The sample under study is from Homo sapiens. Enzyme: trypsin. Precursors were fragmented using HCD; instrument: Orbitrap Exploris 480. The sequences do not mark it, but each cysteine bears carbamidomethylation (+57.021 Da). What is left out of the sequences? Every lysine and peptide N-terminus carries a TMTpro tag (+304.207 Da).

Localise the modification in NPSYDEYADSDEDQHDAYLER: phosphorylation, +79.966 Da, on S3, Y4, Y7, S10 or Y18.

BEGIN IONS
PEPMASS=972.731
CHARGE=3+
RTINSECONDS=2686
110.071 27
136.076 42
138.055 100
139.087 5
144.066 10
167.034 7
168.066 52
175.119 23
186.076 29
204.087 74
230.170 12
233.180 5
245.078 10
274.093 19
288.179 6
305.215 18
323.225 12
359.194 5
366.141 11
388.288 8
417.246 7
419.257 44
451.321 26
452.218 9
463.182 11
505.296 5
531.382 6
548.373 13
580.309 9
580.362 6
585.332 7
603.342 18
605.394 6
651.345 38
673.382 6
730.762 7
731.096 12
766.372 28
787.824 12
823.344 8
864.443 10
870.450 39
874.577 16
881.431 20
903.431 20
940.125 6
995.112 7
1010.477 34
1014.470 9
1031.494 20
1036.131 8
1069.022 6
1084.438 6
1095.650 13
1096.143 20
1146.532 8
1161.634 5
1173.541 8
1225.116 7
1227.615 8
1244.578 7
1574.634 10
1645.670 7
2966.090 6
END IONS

The location is S10: NPSYDEYADS(ph)DEDQHDAYLER. Looking at b7 at 1173.541 and b8 at 1244.578, the match is with S10, not with Y7. The signal assigned to b5 at 881.431, b6 at 1010.477 and b7 at 1173.541 is compatible with S10 and not with Y4. The observation of b3 at 603.342, b5 at 881.431 and b6 at 1010.477 is consistent with S10 and inconsistent with S3.

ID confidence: 0.99
Explained peaks: y1 175.119, y3 417.246, y4 580.309, y5 651.345, y6 766.372, y7 903.431, y7^2+ 452.218, y8 1031.494, b1 419.257, b3 603.342, b5 881.431, b6 1010.477, b7 1173.541, b8 1244.578, y8-NH3 1014.470, y13-H3PO4 1574.634, y13-H3PO4^2+ 787.824, y14-H3PO4 1645.670, y14-H3PO4^2+ 823.344, b3-H2O 585.332, b16-H3PO4^2+ 1084.438, int. PSYD 463.182, immonium H 110.071, immonium Y 136.076, whole tag 305.215